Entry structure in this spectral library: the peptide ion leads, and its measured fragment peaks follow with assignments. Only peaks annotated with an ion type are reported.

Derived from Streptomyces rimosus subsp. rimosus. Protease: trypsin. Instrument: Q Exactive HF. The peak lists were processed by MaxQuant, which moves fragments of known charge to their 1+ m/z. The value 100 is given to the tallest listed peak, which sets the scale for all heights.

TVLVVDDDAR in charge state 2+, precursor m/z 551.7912
86.097 [100] "Imm-L/I"
173.129 [83] "a2"
175.120 [32] "y1"
185.166 [31] "VL-CO internal"
201.124 [63] "b2"
213.161 [15] "VL internal"
246.157 [36] "y2"
314.208 [18] "b3"
361.184 [9] "y3"
476.211 [12] "y4"
591.236 [13] "y5"
690.307 [44] "y6"
789.376 [28] "y7"
902.461 [46] "y8"
Chance of being right: 99%

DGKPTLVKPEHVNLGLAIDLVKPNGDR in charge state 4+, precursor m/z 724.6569
283.142 [35] "b3-H2O"
284.198 [12] "LGL internal"
312.192 [18] "PTL internal"
411.261 [14] "PTLV internal"
558.263 [92] "y5"
686.360 [60] "y6"
785.428 [31] "y7"
898.515 [28] "y8"
1013.542 [45] "y9"
1126.625 [26] "y10"
1197.662 [28] "y11"
1367.769 [29] "y13"
1594.892 [26] "y15"
1769.998 [21] "b17"
1831.027 [17] "y17"
1998.110 [31] "b19"
2057.117 [62] "y19"
2185.212 [29] "y20"
2397.369 [13] "y22"
2595.467 [100] "y24"
2895.615 [46] "precursor"
Chance of being right: 99%

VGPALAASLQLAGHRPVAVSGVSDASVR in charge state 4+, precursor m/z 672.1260
185.129 [14] "AL internal"
187.071 [16] "DA internal"
201.124 [23] "SL internal"
226.119 [24] "GPA internal"
242.150 [19] "LQ internal"
432.257 [36] "y4"
634.317 [55] "y6"
790.416 [49] "y8"
877.437 [26] "y9"
1243.666 [14] "y13"
1536.839 [19] "y15"
1593.848 [69] "y16"
1664.886 [100] "y17"
1777.974 [92] "y18"
1906.038 [48] "y19"
2106.145 [32] "y21"
2177.188 [45] "y22"
2248.223 [88] "y23"
Chance of being right: 99%